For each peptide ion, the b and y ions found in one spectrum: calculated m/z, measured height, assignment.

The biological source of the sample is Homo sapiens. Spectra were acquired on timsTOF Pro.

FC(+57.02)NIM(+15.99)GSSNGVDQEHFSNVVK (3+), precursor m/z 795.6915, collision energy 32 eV
mz = 308.106, h = 0.53, id = b2
mz = 422.149, h = 0.65, id = b3
mz = 459.293, h = 0.52, id = y4
mz = 480.251, h = 0.29, id = y8++
mz = 535.233, h = 0.77, id = b4
mz = 546.325, h = 0.47, id = y5
mz = 651.328, h = 0.39, id = y11++
mz = 682.269, h = 0.64, id = b5
mz = 693.393, h = 1.00, id = y6
mz = 780.376, h = 0.50, id = y14++
mz = 852.403, h = 0.93, id = y16++
mz = 925.921, h = 0.53, id = y17++
mz = 959.495, h = 0.38, id = y8
mz = 982.463, h = 0.15, id = y18++
mz = 1039.484, h = 0.51, id = y19++
mz = 1087.553, h = 0.37, id = y9
mz = 1119.981, h = 0.44, id = b20++
mz = 1202.580, h = 0.34, id = y10
mz = 1555.615, h = 0.16, id = b14

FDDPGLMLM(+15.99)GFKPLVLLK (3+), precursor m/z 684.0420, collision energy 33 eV
mz = 260.197, h = 0.43, id = y2
mz = 263.103, h = 0.35, id = b2
mz = 373.281, h = 0.32, id = y3
mz = 378.130, h = 0.33, id = b3
mz = 472.349, h = 0.80, id = y4
mz = 475.182, h = 0.24, id = b4
mz = 532.204, h = 0.52, id = b5
mz = 637.899, h = 0.63, id = y11++
mz = 682.486, h = 0.55, id = y6
mz = 703.419, h = 0.43, id = y12++
mz = 759.961, h = 0.17, id = y13++
mz = 788.472, h = 1.00, id = y14++
mz = 810.581, h = 0.26, id = y7
mz = 836.998, h = 0.81, id = y15++
mz = 894.512, h = 0.27, id = y16++
mz = 952.025, h = 0.99, id = y17++
mz = 952.507, h = 0.17, id = b17++
mz = 957.650, h = 0.16, id = y8
mz = 1014.671, h = 0.36, id = y9
mz = 1161.706, h = 0.12, id = y10

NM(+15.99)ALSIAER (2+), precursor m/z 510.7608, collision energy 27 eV
mz = 262.086, h = 0.96, id = b2
mz = 304.162, h = 0.52, id = y2
mz = 333.123, h = 0.49, id = b3
mz = 375.199, h = 0.46, id = y3
mz = 446.207, h = 0.48, id = b4
mz = 488.283, h = 0.65, id = y4
mz = 575.315, h = 0.41, id = y5
mz = 646.323, h = 0.45, id = b6
mz = 688.399, h = 1.00, id = y6
mz = 759.436, h = 0.52, id = y7
mz = 846.403, h = 0.22, id = b8

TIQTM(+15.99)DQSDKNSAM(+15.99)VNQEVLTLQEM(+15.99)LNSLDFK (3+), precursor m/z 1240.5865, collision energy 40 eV
mz = 522.292, h = 0.41, id = y4
mz = 609.324, h = 1.00, id = y5
mz = 898.461, h = 0.28, id = y15++
mz = 1133.520, h = 0.31, id = b20++
mz = 1142.564, h = 0.36, id = y19++
mz = 1221.598, h = 0.36, id = y21++
mz = 1240.586, h = 0.50, id = b22++
mz = 1240.588, h = 0.58, id = y10

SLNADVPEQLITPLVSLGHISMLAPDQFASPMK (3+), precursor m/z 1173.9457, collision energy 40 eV
mz = 501.230, h = 1.00, id = b5
mz = 600.299, h = 0.60, id = b6
mz = 826.394, h = 0.35, id = b8
mz = 954.453, h = 0.49, id = b9
mz = 1071.558, h = 0.91, id = y20++
mz = 1091.519, h = 0.42, id = y10
mz = 1227.150, h = 0.95, id = y23++

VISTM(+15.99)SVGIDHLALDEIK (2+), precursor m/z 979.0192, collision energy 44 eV
mz = 389.239, h = 0.86, id = y3
mz = 688.388, h = 1.00, id = y6
mz = 801.472, h = 0.50, id = y7
mz = 1053.557, h = 0.17, id = y9
mz = 1156.567, h = 0.41, id = b11
mz = 1166.642, h = 0.33, id = y10
mz = 1223.663, h = 0.75, id = y11

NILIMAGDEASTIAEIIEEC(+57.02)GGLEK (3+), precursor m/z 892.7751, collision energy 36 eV
mz = 228.134, h = 0.80, id = b2
mz = 276.155, h = 0.60, id = y2
mz = 341.218, h = 0.74, id = b3
mz = 389.239, h = 0.52, id = y3
mz = 446.261, h = 0.68, id = y4
mz = 454.302, h = 0.87, id = b4
mz = 503.282, h = 0.75, id = y5
mz = 517.745, h = 0.46, id = y9++
mz = 574.287, h = 0.77, id = y10++
mz = 585.343, h = 0.86, id = b5
mz = 638.808, h = 0.55, id = y11++
mz = 656.380, h = 0.29, id = b6
mz = 663.313, h = 0.35, id = y6
mz = 674.327, h = 1.00, id = y12++
mz = 713.401, h = 0.21, id = b7
mz = 730.869, h = 0.63, id = y13++
mz = 792.356, h = 0.46, id = y7
mz = 828.428, h = 0.25, id = b8
mz = 921.398, h = 0.35, id = y8
mz = 924.948, h = 0.23, id = y17++
mz = 957.471, h = 0.39, id = b9
mz = 982.462, h = 0.25, id = y18++
mz = 1010.973, h = 0.43, id = y19++
mz = 1028.508, h = 0.40, id = b10
mz = 1034.482, h = 0.73, id = y9
mz = 1046.491, h = 0.54, id = y20++
mz = 1112.011, h = 0.38, id = y21++
mz = 1115.540, h = 0.32, id = b11
mz = 1147.566, h = 0.12, id = y10
mz = 1168.553, h = 0.27, id = y22++
mz = 1225.095, h = 0.42, id = y23++
mz = 1276.609, h = 0.48, id = y11
mz = 1347.646, h = 0.40, id = y12
mz = 1529.752, h = 0.26, id = b15